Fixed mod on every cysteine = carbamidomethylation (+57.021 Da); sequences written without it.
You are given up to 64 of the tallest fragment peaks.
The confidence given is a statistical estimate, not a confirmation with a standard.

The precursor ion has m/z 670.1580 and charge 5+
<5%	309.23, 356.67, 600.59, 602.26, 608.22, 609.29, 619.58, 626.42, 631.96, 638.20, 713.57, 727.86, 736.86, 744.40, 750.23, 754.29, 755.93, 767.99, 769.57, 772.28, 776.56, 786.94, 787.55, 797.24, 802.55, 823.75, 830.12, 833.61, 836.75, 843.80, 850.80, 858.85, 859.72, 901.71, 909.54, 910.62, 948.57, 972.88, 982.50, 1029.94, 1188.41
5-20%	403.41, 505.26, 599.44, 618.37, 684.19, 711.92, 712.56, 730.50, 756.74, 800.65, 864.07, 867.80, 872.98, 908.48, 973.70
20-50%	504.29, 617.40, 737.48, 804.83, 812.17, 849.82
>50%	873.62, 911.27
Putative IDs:
#1 DQINPEIKRWFAFAVEKCAELAILTKAAN	0.90
Elemental formula: C152H240N40O43S | Monoisotopic mass: 3345.7544 Da | Mass error: -0.2 ppm | Intensity explained: 41% | Cleavages seen: 7 of 28 | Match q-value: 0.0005 | Protein's organism: Schizosaccharomyces pombe | Neutral mass: 3345.754 Da | Residues the ladder does not order: D1-V15, E16-E20, K26-N29
Peaks accounted for:
m/z 403.41: y4
m/z 504.29: y5
m/z 505.26: y5 M+1
m/z 617.40: y6
m/z 618.37: y6 M+1
m/z 712.56: y7-H2O
m/z 713.57: y7-H2O M+1
m/z 730.50: y7
m/z 812.17: b20(3+)
m/z 849.82: b21(3+)
m/z 908.48: b15(2+)
m/z 911.27: b23(3+)

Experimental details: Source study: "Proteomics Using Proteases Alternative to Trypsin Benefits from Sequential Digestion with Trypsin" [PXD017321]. Origin (species): Schizosaccharomyces pombe OY26. Recorded for this sample: strain: oy26; material: whole cell lysate; extract: in-gel digest with AspN. Protein digestion was performed with Asp-N. Instrument = LTQ Orbitrap Elite; fragmentation = CID. Fragment m/z values are accurate only to about 0.5.